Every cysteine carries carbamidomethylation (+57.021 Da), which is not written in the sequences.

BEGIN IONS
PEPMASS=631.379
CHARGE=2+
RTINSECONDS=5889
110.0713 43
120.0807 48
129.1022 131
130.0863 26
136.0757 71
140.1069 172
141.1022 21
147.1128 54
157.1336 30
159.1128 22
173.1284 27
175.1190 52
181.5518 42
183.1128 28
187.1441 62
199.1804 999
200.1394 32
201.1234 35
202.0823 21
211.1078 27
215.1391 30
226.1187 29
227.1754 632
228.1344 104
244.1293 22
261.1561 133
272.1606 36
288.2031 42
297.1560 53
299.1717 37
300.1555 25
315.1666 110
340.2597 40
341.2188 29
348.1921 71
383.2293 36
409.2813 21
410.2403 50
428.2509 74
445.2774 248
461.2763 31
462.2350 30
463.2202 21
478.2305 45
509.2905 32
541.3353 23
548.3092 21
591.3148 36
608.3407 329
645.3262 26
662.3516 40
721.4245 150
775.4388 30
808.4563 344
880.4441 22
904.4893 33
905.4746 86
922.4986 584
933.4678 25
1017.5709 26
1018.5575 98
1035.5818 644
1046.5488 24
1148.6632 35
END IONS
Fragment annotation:
147.1128	y1 +K
261.1561	y2 +N
445.2774	y3 +K(+56.03)
608.3407	y4 +Y
721.4245	y5 +L
808.4563	y6 +S
922.4986	y7 +N
1035.5818	y8 +I
1148.6632	y9 +I
227.1754	b2 +LI
340.2597	b3 +I
541.3353	b5 +NS
129.1022	y1-H2O
130.0863	y1-NH3
244.1293	y2-NH3
428.2509	y3-NH3
591.3148	y4-NH3
904.4893	y7-H2O
905.4746	y7-NH3
1017.5709	y8-H2O
1018.5575	y8-NH3
509.2905	y8-H2O++
199.1804	a2
173.1284	int SL-CO
183.1128	int SL-H2O
200.1394	int IN-CO
201.1234	int SL
202.0823	int NS
228.1344	int IN
297.1560	int INS-H2O
299.1717	int K(+56.03)N
315.1666	int INS
341.2188	int IIN
348.1921	int YK(+56.03)
461.2763	int LYK(+56.03)
462.2350	int YK(+56.03)N
478.2305	int NSLY
548.3092	int SLYK(+56.03)
136.0757	Imm-Y
ID: LIINSLYK(+56.03)NK
Match probability: 0.90
Modifications: propionylation on K8
Chemical formula: C59H100N14O16
Cleavages seen: 9 of 9
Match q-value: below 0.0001
Protein: Endoplasmin (HSP90B1, P14625)
Position in protein: 88-97
Protein's organism: Homo sapiens
Residues whose order the peaks leave open: none

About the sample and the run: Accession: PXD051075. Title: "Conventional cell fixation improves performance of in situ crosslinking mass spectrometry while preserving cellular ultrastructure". The study covers Escherichia coli and Homo sapiens. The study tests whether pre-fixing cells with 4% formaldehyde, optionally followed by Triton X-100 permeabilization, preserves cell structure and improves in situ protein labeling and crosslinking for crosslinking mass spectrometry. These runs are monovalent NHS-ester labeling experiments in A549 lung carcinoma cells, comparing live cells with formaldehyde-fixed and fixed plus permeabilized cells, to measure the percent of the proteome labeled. Recorded for this sample: strain: A549; material: cells; treatment: no fixation; dose: 1 mM labeling reagent; time: 30 min labeling; medium: Ham's F-12K with 10% FBS. Digestion: trypsin. The peptide ions were fragmented by HCD; the mass spectrometer was Orbitrap Eclipse.